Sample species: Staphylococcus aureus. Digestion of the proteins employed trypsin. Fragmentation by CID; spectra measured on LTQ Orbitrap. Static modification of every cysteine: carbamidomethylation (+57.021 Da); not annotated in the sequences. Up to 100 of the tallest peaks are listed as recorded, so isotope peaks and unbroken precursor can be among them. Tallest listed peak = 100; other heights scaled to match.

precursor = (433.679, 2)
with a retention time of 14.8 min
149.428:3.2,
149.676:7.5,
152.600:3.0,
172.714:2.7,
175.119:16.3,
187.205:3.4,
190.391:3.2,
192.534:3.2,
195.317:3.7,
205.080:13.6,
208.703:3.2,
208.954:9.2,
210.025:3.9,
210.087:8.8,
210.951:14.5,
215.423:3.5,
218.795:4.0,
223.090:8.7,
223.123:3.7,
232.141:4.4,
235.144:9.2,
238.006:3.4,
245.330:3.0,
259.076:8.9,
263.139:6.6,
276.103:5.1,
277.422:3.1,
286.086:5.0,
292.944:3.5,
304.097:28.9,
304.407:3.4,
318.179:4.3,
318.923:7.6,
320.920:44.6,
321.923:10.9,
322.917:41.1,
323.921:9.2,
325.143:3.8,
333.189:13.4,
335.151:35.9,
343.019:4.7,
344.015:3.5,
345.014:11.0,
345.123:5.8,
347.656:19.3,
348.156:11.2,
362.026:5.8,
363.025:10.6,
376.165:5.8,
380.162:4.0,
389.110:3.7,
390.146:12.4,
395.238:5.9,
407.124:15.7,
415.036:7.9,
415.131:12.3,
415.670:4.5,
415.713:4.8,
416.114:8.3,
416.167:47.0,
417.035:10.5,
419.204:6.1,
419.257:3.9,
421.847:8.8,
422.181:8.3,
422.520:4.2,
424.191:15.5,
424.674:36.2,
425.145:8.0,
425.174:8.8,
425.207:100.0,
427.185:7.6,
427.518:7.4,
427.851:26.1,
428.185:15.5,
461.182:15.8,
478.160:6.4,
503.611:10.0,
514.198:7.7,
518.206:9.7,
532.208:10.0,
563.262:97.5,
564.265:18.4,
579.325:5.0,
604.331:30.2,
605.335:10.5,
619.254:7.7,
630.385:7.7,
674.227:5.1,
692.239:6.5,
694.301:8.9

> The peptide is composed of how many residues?
7 amino acid residues.

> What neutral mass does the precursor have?
From (m/z − 1.00728) × 2 we get 865.343 Da.

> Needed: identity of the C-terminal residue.
Arginine, i.e. R.

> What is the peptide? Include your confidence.
DGMEVCR
ID confidence: 0.95
Not ruled out: none

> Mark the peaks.
175.119: y1 +R; 335.151: y2 +C; 563.262: y4 +EV; 694.301: y5 +M; 347.656: y5++; 376.165: y6++ +G; 304.097: b3 +DGM; 532.208: b5 +EV; 692.239: b6 +C; 286.086: b3-H2O; 415.131: b4-H2O; 514.198: b5-H2O; 674.227: b6-H2O; 276.103: a3; 424.674: precursor-H2O++; 348.156: y5++ iso1; 425.174: precursor-H2O++ iso1; 564.265: y4 iso1